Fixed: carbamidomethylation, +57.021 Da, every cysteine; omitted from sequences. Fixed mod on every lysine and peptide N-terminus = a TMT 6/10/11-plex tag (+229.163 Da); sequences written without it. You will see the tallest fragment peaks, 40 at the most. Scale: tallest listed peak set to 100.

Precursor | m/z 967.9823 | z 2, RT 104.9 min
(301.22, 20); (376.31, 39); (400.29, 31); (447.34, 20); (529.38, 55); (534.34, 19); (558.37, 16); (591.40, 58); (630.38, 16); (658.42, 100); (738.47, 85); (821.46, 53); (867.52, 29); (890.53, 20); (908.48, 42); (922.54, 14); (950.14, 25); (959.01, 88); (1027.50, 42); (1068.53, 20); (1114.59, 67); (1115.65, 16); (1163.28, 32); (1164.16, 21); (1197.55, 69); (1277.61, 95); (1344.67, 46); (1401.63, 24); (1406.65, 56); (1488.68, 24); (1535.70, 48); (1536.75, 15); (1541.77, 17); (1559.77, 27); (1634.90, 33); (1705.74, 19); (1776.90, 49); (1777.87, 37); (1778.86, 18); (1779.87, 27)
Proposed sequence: AVEEYSCEFGSAK
Chance of being right: 99%
Molecular formula: C79[13C]8H133N17[15N]2O28S
Theoretical neutral mass: 1933.9497 Da
Precursor error: +0.2 ppm
Intensity explained: 83%
Bond coverage: 12 of 12
Source protein: Isoform B of Solute carrier family 25 member 3 (SLC25A3, Q00325-2)
Protein positions: 50-62
Taxon: Homo sapiens
Identified fragments: 301.22: b1, 376.31: y1, 400.29: b2, 447.34: y2, 529.38: b3, 534.34: y3, 591.40: y4, 630.38: a4, 658.42: b4, 738.47: y5, 821.46: b5, 867.52: y6, 890.53: b6-18, 908.48: b6, 959.01: prec-18^2, 1027.50: y7, 1068.53: b7, 1114.59: y8, 1115.65: y8 13C, 1197.55: b8, 1277.61: y9, 1344.67: b9, 1401.63: b10, 1406.65: y10, 1488.68: b11, 1535.70: y11, 1536.75: y11 13C, 1541.77: b12-18, 1559.77: b12, 1634.90: y12

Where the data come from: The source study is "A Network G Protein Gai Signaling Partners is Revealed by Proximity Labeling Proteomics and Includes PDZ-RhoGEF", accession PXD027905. The sample analysed here came from Homo sapiens. Enzymatic digestion was performed using trypsin. The peptide ions were fragmented by CID; the mass spectrometer was Orbitrap Fusion. MS2 resolution: low (0.5 m/z tolerance).